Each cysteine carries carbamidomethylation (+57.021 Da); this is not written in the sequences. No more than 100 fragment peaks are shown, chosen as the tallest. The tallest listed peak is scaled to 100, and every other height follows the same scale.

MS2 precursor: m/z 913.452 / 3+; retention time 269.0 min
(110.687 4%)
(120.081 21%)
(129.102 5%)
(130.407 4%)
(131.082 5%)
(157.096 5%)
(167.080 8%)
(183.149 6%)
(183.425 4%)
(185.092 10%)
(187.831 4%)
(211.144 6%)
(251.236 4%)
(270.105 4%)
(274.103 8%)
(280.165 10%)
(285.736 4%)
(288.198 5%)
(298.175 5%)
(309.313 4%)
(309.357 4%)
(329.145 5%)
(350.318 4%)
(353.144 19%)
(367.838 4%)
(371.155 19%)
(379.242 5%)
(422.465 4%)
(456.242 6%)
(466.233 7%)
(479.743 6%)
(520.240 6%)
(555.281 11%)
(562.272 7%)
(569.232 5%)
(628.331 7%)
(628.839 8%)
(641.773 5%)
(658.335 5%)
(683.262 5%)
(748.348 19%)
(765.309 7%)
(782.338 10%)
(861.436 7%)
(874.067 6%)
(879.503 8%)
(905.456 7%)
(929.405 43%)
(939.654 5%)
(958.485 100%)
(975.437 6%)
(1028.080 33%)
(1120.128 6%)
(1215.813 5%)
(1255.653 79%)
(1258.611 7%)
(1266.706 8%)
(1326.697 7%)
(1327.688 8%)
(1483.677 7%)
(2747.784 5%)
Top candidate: NPNNDQVFPN(deam)GTLAPSIPIWGGSWR
Match probability: 90%
Lower-ranked matches: n/a
Formula: C124H180N34O37 | Calculated mass: 2737.3249 Da | Cleavages seen: 9 of 24 | Residues the ladder does not order: N1-Q6, P9-L13, P15-I17, G21-R25
Peak annotations: y(5) at 562.272, y(6) +W at 748.348, y(7) +I at 861.436, y(8) +P at 958.485, y(8)++ at 479.743, y(11) +PSI at 1255.653, y(11)++ at 628.331, y(12) +A at 1326.697, y(17)++ at 905.456, b(6) at 683.262, b(7) +V at 782.338, b(8) +F at 929.405, b(14) at 1483.677, b(7)-NH3 at 765.309, internal PS-CO at 157.096, internal PS-H2O at 167.080, internal IP-CO at 183.149, internal PS at 185.092, internal IP at 211.144, internal PN(deam)G at 270.105, internal N(deam)GT at 274.103, internal PSI-H2O at 280.165, internal PSI at 298.175, internal PN(deam)GT at 371.155, internal PNNDQ at 569.232, imm. F at 120.081, y(12) isotope at 1327.688

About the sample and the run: Sample source (organism): Homo sapiens. Sample conditions: fraction: 06. Digestion protease: trypsin. The data were collected using HCD fragmentation.